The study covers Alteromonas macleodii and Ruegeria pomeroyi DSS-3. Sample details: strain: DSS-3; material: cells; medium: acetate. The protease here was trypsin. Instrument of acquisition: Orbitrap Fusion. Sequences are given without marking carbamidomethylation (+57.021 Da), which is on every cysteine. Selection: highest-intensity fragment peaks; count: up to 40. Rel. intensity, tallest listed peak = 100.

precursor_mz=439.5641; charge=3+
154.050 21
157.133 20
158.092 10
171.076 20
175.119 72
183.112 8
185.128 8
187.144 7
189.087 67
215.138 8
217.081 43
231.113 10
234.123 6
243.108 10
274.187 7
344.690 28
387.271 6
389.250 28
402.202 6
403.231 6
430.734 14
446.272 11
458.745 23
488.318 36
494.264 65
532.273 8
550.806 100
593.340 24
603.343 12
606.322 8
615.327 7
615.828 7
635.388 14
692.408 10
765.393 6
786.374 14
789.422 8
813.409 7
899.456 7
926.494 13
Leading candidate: SELAIDREIDR
How sure: 99%
Chemical formula: C54H93N17O21
Calculated monoisotopic mass: 1315.6732 Da
Matched intensity: 63%
Cleavages seen: 9 of 10
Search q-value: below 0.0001
From protein: Glutamate/glutamine/aspartate/asparagine ABC transporter, ATP-binding protein (SPO0522, Q5LW21)
Location: 2-12
Residues whose order the peaks leave open: I9-D10
Annotated peaks: {"175.119": "y1 +R", "403.231": "y3 +ID", "532.273": "y4 +E", "344.690": "y5++ +R", "402.202": "y6++ +D", "458.745": "y7++ +I", "494.264": "y8++ +A", "550.806": "y9++ +L", "615.327": "y10++ +E", "217.081": "b2 +SE", "158.092": "y1-NH3", "786.374": "y6-NH3", "899.456": "y7-NH3", "606.322": "y10-H2O++", "189.087": "a2", "157.133": "int LA-CO", "185.128": "int LA", "615.828": "y10++ isotope"}
Looks chimeric with: AGNFVTLR (2+, m/z 439.25): b3 243.108, y3 389.250, y4 488.318, y5 635.388